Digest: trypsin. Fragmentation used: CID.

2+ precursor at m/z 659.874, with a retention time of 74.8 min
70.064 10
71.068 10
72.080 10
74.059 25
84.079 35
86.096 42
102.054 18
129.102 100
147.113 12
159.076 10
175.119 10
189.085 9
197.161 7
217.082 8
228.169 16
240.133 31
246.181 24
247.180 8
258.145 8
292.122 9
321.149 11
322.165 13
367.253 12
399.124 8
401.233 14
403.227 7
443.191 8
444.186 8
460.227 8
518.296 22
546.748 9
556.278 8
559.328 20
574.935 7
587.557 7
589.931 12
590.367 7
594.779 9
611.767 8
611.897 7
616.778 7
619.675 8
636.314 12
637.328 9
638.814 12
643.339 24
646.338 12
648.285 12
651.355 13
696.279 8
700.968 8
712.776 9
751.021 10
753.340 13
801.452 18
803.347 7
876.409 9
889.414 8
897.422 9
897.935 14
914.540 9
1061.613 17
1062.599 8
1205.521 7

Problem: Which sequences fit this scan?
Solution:
1. KEFLPDVMIVK: confident, 99%

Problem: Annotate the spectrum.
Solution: y1 = 147.113; y2 = 246.181; y7 = 801.452; y7++ = 401.233; y8 = 914.540; y9 = 1061.613; b2 = 258.145; b4 = 518.296; y1-H2O = 129.102; y2-H2O = 228.169; b2-H2O = 240.133; p-NH3++ = 651.355; int. PDVMI = 556.278; imm P = 70.064; imm V = 72.080; imm K-NH3 = 84.079; imm L/I = 86.096; imm E = 102.054